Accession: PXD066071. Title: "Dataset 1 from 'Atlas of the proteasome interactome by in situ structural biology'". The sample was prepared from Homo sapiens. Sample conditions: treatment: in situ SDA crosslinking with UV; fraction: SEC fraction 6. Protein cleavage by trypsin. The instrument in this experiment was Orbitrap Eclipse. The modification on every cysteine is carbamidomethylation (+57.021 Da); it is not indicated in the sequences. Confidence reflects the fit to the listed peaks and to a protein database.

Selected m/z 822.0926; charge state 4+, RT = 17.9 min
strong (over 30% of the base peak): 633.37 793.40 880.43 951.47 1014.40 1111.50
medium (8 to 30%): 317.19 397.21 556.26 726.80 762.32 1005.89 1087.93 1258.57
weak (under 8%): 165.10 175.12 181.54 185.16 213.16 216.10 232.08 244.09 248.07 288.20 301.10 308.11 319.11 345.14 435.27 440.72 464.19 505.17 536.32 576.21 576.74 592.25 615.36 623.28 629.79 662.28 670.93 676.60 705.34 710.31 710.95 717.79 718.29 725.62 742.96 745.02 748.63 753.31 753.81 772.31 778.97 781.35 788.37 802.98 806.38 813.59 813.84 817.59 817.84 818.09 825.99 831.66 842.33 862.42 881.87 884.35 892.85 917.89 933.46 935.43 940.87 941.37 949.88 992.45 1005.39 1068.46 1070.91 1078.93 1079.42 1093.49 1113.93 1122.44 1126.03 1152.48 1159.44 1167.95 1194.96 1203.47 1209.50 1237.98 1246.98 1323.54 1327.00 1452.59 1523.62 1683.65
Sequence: YYHQLTEGCGNEACTNEFCASCPTFLR, 99%
PTMs: only the fixed ones | Molecular formula: C138H201N39O47S4 | Calculated mass: 3284.3420 Da | Mass error: -0.2 ppm | Share of listed intensity explained: 88% | Bond coverage: 24 of 26 | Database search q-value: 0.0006 | Protein match: Ubiquitin-protein ligase E3A (UBE3A, Q05086) | Order not fixed by the main ion series: Y1-H3
Assignments:
175.12  y1+
216.10  int. TN
232.08  int. AC
244.09  int. NE
248.07  int. SC
288.20  y2+
301.10  int. CAS-H2O
308.11  int. FC
317.19  y5++
319.11  int. CAS
345.14  int. TNE
397.21  y6++
435.27  y3+
440.72  y7++
464.19  b3+
505.17  int. CTNE
536.32  y4+
556.26  y9++
576.74  b9++
592.25  b4+
615.36  y5-H2O+
629.79  y10++
633.37  y5+
662.28  b11++
705.34  b5+
717.79  b12-H2O++
718.29  b12-NH3++
726.80  b12++
753.31  b13-H2O++
753.81  b13-NH3++
762.32  b13++
788.37  b6-H2O+
793.40  y6+
806.38  b6+
817.59  precursor-H2O++++
817.84  precursor-NH3++++
818.09  precursor-NH3++++ M+1
842.33  b14++
862.42  y7-H2O+
880.43  y7+
881.87  y14++
884.35  b15-NH3++
892.85  b15++
933.46  y8-H2O+
935.43  b7+
940.87  b16-H2O++
941.37  b16-NH3++
949.88  b16++
951.47  y8+
992.45  b8+
1005.39  b17-H2O++
1005.89  b17-NH3++
1014.40  b17++
1078.93  b18-H2O++
1079.42  b18-NH3++
1087.93  b18++
1093.49  y9-H2O+
1111.50  y9+
1152.48  b9+
1159.44  b19-NH3++
1167.95  b19++
1194.96  b20-NH3++
1203.47  b20++
1209.50  b10+
1237.98  b21-H2O++
1246.98  b21++
1258.57  y10+
1323.54  b11+
1327.00  b22++
1452.59  b12+
1523.62  b13+
1683.65  b14+